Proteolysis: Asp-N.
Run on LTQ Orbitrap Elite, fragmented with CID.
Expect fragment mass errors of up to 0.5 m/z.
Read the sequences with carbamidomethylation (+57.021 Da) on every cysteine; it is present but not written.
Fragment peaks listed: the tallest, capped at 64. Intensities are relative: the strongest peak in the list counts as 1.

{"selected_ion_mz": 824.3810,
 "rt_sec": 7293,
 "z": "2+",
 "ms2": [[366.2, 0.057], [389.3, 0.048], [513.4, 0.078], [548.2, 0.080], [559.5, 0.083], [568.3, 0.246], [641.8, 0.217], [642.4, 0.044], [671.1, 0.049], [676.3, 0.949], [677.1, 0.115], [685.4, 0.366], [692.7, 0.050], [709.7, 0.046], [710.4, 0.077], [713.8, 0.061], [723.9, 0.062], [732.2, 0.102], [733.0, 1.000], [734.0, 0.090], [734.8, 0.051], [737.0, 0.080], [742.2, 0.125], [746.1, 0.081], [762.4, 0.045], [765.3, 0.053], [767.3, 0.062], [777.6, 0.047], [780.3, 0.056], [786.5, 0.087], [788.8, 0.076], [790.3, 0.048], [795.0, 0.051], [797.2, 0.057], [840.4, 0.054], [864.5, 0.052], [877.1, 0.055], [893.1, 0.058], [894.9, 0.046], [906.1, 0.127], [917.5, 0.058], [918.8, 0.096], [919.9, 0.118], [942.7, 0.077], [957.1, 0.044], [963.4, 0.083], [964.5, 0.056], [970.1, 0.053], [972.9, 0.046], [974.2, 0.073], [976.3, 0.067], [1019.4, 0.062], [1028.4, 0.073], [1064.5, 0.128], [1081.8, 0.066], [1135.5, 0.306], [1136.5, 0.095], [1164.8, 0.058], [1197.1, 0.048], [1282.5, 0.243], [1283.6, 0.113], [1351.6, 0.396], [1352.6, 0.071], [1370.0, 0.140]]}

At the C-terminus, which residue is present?
Phenylalanine, written F.

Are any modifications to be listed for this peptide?
Yes. The peptide carries the following: acetylation on the N-terminus.

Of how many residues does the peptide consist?
Length: 14 residues.

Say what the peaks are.
y(3): 366.2
y(4): 513.4
y(7): 840.4
b(5): 548.2
b(9): 1064.5
b(10): 1135.5
b(10)^2: 568.3
b(11): 1282.5
b(11)^2: 641.8
b(12)^2: 685.4
b(7)-H2O: 790.3
b(12)-H2O: 1351.6
b(13)-H2O^2: 733.0
b(10) iso1: 1136.5
b(11) iso1: 1283.6

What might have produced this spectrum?
(ac)-STDDSPYKQAFSLF [99%]

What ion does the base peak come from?
What appears at m/z 733.0 is b(13)-H2O^2, namely the first 13 residues (STDDSPYKQAFSL), charge 2+ after loss of water.

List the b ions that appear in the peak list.
b5, b9, b10, b11 and b12.